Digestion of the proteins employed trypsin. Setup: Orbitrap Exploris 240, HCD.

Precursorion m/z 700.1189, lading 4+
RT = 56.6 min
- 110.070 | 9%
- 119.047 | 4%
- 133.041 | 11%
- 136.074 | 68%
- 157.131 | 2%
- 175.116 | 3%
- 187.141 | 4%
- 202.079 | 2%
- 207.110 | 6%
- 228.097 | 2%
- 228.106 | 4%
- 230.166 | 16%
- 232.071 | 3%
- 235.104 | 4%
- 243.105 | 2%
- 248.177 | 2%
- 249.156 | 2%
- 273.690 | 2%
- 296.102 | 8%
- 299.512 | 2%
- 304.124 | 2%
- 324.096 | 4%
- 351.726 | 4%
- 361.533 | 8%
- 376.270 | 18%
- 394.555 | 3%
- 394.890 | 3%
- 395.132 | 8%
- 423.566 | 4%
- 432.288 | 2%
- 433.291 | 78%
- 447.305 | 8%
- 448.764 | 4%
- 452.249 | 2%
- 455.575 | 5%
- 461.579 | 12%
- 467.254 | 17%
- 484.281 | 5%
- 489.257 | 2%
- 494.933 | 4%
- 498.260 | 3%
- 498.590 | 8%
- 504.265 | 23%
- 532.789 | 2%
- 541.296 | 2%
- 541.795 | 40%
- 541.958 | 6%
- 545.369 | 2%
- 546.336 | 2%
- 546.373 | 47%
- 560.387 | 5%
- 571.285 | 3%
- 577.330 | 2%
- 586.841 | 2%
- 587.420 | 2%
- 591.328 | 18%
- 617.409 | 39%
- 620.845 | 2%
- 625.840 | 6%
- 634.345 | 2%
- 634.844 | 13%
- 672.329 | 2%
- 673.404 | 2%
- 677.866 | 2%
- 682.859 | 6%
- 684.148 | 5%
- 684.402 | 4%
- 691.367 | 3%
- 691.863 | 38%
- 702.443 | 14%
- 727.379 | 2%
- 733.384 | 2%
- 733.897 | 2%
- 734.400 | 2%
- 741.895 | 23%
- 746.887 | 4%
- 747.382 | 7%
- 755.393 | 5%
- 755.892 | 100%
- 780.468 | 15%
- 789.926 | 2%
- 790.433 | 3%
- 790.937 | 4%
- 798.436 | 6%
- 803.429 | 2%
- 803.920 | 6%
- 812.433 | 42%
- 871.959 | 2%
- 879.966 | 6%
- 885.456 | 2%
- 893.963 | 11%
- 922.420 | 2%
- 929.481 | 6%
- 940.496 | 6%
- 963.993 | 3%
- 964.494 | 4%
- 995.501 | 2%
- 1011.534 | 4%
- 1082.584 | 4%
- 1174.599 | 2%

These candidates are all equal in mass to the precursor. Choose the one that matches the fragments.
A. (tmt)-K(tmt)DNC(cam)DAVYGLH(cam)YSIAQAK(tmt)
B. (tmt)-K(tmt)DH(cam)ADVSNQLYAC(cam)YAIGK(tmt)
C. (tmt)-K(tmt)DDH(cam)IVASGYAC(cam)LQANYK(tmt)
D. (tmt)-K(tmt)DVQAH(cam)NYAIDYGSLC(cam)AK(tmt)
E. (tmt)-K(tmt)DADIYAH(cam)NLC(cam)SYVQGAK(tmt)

Answer B: (tmt)-K(tmt)DH(cam)ADVSNQLYAC(cam)YAIGK(tmt).

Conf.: probable
Peak labels: immonium H at 110.070, immonium C(cam) at 133.041, immonium Y at 136.074, internal SN at 202.079, internal YA-CO at 207.110, intact tag at 230.166, internal AC(cam) at 232.071, internal YA at 235.104, internal NQ at 243.105, y3^2+ at 273.690, internal C(cam)Y-CO at 296.102, b3^3+ at 299.512, internal C(cam)Y at 324.096, b2^2+ at 351.726, b5^3+ at 361.533, y1 at 376.270, b6^3+ at 394.555, b6^3+ isotope at 394.890, internal YAC(cam) at 395.132, b7^3+ at 423.566, y2 at 433.291, b3^2+ at 448.764, b8^3+ at 461.579, b4^2+ at 484.281, b9^3+ at 504.265, b5-H2O^2+ at 532.789, b5^2+ at 541.795, b10^3+ at 541.958, y3 at 546.373, b1 at 587.420, b6^2+ at 591.328, y4 at 617.409, b7-H2O^2+ at 625.840, b7^2+ at 634.844, b8-H2O^2+ at 682.859, b8^2+ at 691.863, b2 at 702.443, b9-H2O^2+ at 746.887, b9-NH3^2+ at 747.382, b9^2+ at 755.892, y5 at 780.468, b10-H2O^2+ at 803.429, b10-NH3^2+ at 803.920, b10^2+ at 812.433, b11-NH3^2+ at 885.456, b11^2+ at 893.963, b12^2+ at 929.481, y6 at 940.496, y7 at 1011.534, b5 at 1082.584, y8 at 1174.599